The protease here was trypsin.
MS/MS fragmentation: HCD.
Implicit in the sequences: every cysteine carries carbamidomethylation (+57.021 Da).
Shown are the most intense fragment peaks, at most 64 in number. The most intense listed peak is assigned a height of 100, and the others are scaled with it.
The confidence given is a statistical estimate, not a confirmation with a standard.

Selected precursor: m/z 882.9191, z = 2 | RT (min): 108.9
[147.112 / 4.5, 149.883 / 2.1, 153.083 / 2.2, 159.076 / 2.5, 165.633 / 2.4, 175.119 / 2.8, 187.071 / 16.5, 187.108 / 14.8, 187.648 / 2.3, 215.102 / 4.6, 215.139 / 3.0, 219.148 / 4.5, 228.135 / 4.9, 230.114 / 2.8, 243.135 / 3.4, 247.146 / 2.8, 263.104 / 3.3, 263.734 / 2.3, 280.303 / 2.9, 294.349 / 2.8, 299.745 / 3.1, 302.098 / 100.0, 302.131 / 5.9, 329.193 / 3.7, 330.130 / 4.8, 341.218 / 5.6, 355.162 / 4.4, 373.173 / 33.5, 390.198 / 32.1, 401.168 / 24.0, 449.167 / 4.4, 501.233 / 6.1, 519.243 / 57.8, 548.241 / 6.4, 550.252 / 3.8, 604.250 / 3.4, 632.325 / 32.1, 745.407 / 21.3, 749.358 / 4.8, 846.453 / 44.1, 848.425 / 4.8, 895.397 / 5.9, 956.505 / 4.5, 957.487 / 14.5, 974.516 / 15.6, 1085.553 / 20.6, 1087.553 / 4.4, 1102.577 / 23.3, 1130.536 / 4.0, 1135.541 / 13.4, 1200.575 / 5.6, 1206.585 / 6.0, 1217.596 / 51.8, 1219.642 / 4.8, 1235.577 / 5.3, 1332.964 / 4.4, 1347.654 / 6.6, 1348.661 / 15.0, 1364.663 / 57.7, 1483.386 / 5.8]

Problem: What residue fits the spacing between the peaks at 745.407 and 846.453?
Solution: The distance between the peaks is 101.046, which fits the residue mass of threonine (T), 101.048.

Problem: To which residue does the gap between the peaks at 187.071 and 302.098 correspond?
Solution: The residue matching the gap of 115.027 is aspartate (D), residue mass 115.027.

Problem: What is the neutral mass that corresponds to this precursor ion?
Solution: Applying (m/z − 1.00728) × 2 yields 1763.824 Da.

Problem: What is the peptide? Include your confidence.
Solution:
- ADDVFDQQTLIEGGEK | confident, 99%

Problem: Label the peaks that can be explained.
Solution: 147.112 y1, 390.198 y4, 519.243 y5, 632.325 y6, 745.407 y7, 846.453 y8, 974.516 y9, 1102.577 y10, 1217.596 y11, 1364.663 y12, 187.071 b2, 302.098 b3, 401.168 b4, 548.241 b5, 373.173 y4-NH3, 501.233 y5-H2O, 956.505 y9-H2O, 957.487 y9-NH3, 1085.553 y10-NH3, 1200.575 y11-NH3, 1347.654 y12-NH3, 159.076 a2, 187.108 int DV-CO, 215.102 int DV, 215.139 int TL, 219.148 int VF-CO, 230.114 int QT, 243.135 int IE, 247.146 int VF, 263.104 int FD, 330.130 int DDV

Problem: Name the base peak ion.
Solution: m/z 302.098 = b3; the first 3 residues (ADD), charge 1+.

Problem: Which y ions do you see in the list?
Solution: y1, y4, y5, y6, y7, y8, y9, y10, y11 and y12.

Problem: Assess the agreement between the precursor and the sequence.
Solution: The deviation from the calculated m/z of 882.9180 is +1.3 ppm.

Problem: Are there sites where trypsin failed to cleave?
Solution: No missed sites.